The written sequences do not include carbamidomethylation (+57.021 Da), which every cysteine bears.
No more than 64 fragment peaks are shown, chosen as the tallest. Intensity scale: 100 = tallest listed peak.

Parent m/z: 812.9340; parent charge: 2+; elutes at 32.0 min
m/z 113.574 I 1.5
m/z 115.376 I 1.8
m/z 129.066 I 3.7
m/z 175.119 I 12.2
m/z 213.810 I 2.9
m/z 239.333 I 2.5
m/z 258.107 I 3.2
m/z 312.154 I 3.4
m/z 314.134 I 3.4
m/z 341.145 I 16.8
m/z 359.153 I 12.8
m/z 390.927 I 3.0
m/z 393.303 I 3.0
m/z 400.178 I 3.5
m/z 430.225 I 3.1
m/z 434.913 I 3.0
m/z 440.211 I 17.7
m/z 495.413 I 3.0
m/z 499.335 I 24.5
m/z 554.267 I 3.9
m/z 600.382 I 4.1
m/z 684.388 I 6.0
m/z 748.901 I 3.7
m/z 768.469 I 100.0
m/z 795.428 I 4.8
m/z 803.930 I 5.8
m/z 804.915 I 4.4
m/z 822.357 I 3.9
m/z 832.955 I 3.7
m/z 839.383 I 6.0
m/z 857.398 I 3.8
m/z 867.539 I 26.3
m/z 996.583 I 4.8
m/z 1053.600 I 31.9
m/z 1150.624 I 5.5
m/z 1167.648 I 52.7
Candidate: GAETVNGEVPATPVKR
Conf.: 0.99
PTMs: none
Monoisotopic mass: 1623.8580 Da
Error: -2.8 ppm
Protein: RELT-like protein 1 (RELL1, Q8IUW5)
Location: 250-265
Protein's organism: Homo sapiens
Measured neutral mass: 1623.853 Da
Order not shown by the fragments: G1-A2, P10-A11, P13-K15
Fragment ions:
- b2, 129.07
- y1, 175.12
- b3, 258.11
- b4-H2O, 341.15
- b4, 359.15
- b5-H2O, 440.21
- y4, 499.34
- y5, 600.38
- y13^2, 684.39
- y14^2, 748.90
- y7, 768.47
- precursor-H2O^2, 803.93
- b9-H2O, 839.38
- b9, 857.40
- y8, 867.54
- y9, 996.58
- y10, 1053.60
- y11-NH3, 1150.62
- y11, 1167.65

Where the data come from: The sample derives from Homo sapiens. Precursor fragmentation: HCD.